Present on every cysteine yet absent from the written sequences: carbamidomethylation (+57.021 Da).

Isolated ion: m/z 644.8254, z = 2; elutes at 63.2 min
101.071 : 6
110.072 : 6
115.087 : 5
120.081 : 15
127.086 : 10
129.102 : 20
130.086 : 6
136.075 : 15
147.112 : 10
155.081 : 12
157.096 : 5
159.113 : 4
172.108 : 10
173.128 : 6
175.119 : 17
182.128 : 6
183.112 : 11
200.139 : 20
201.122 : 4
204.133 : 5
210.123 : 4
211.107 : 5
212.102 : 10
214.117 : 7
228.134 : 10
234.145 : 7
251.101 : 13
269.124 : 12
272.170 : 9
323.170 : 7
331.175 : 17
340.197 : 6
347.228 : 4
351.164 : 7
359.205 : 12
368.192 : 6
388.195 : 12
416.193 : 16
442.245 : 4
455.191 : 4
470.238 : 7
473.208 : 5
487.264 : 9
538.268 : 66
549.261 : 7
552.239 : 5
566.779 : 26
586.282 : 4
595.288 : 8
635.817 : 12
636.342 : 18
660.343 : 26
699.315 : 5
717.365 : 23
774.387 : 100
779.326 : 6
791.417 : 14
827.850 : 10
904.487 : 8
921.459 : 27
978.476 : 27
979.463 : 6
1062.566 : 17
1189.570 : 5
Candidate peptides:
#1 VGGPGFGGPGFSPR (confidence 0.99)
Elemental formula: C59H85N17O16
Monoisotopic mass: 1287.6360 Da
Matched intensity: 59%
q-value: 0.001
Source protein: Uncharacterized protein (Mp_7g15600, A0AAF6C011)
Order not shown by the fragments: P9-F11
What each peak is:
101.071 : 6 ?
110.072 : 6 ?
115.087 : 5 ?
120.081 : 15 imm F
127.086 : 10 int(GP-CO)
129.102 : 20 a2
130.086 : 6 ?
136.075 : 15 ?
147.112 : 10 ?
155.081 : 12 int(GP)
157.096 : 5 b2
159.113 : 4 ?
172.108 : 10 ?
173.128 : 6 ?
175.119 : 17 y1
182.128 : 6 ?
183.112 : 11 ?
200.139 : 20 ?
201.122 : 4 ?
204.133 : 5 ?
210.123 : 4 ?
211.107 : 5 ?
212.102 : 10 int(GGP)
214.117 : 7 b3
228.134 : 10 ?
234.145 : 7 ?
251.101 : 13 ?
269.124 : 12 int(GGPG)
272.170 : 9 y2
323.170 : 7 ?
331.175 : 17 ?
340.197 : 6 a5
347.228 : 4 ?
351.164 : 7 ?
359.205 : 12 y3
368.192 : 6 b5
388.195 : 12 ?
416.193 : 16 int(PGFGG)
442.245 : 4 ?
455.191 : 4 ?
470.238 : 7 ?
473.208 : 5 ?
487.264 : 9 ?
538.268 : 66 y11(2+)
549.261 : 7 ?
552.239 : 5 ?
566.779 : 26 y12(2+)
586.282 : 4 y13-H2O(2+)
595.288 : 8 y13(2+)
635.817 : 12 precursor-H2O(2+)
636.342 : 18 ?
660.343 : 26 y6
699.315 : 5 ?
717.365 : 23 y7
774.387 : 100 y8
779.326 : 6 ?
791.417 : 14 ?
827.850 : 10 ?
904.487 : 8 ?
921.459 : 27 y9
978.476 : 27 y10
979.463 : 6 ?
1062.566 : 17 ?
1189.570 : 5 y13

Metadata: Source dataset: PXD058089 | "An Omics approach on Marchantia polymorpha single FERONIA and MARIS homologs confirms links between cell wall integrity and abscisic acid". The specimen is from Marchantia polymorpha. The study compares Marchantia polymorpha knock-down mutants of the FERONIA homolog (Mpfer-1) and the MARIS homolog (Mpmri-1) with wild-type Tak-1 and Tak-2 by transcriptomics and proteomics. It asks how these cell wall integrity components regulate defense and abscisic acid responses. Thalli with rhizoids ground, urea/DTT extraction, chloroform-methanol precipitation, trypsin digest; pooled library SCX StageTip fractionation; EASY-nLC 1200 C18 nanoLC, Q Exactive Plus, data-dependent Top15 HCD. The sample: run type: fraction series; material: thallus with rhizoids; pooled conditions: Tak-1, Tak-2, Mpfer-1, Mpmri-1; extract: strong cation exchange fractionation; fraction: SCX fraction 8. Proteolysis: trypsin. Measured on Q Exactive Plus (HCD).